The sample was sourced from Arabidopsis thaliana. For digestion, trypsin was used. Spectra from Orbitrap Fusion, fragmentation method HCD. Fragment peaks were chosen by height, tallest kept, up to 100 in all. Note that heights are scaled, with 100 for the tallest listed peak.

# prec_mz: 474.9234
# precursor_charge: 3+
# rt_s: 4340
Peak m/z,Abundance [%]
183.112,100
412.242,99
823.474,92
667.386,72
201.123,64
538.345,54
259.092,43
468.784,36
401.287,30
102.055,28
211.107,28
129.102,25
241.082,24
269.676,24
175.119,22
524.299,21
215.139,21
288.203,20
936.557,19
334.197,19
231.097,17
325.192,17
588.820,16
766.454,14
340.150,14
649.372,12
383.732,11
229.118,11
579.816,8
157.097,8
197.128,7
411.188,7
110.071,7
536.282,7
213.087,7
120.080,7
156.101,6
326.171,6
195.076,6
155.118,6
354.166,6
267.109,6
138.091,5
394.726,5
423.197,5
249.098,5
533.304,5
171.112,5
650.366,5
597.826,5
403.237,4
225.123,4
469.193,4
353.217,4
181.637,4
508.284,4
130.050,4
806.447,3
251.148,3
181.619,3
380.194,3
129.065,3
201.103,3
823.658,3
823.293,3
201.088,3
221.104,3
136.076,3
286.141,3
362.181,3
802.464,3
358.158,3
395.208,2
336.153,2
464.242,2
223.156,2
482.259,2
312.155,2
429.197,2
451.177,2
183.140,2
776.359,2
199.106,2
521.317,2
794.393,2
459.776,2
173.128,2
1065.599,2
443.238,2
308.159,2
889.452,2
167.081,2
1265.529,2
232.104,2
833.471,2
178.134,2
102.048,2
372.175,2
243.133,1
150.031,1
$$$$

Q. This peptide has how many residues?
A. Peptide length = 12 residues.

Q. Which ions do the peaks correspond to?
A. 102.055 is a1; 110.071 is H immonium; 129.102 is int GV-CO; 157.097 is int GV; 171.112 is int IG; 175.119 is y1; 201.123 is a2; 211.107 is b2-H2O; 215.139 is int EI-CO; 223.156 is int HL-CO; 225.123 is int EI-H2O; 229.118 is b2; 231.097 is int EE-CO; 241.082 is int EE-H2O; 243.133 is int EI; 249.098 is int EH-H2O; 251.148 is int HL; 259.092 is int EE; 267.109 is int EH; 269.676 is y4++; 286.141 is int GVE; 288.203 is y2; 325.192 is y5-H2O++; 334.197 is y5++; 340.150 is b3-H2O; 354.166 is int EEI-H2O; 358.158 is b3; 362.181 is int EHL-H2O; 372.175 is int EEI; 380.194 is int EHL; 383.732 is y6++; 401.287 is y3; 403.237 is y7-H2O++; 412.242 is y7++; 423.197 is int GVEH; 429.197 is int EEIG; 459.776 is y8-H2O++; 468.784 is y8++; 469.193 is b4-H2O; 521.317 is y4-NH3; 524.299 is y9-H2O++; 533.304 is y9++; 538.345 is y4; 588.820 is y10-H2O++; 597.826 is y10++; 649.372 is y5-H2O; 650.366 is y5-NH3; 667.386 is y5; 766.454 is y6; 806.447 is y7-NH3; 823.474 is y7; 936.557 is y8; 1065.599 is y9

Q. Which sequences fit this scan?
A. EVEEIGVEHLLR
ID confidence: secure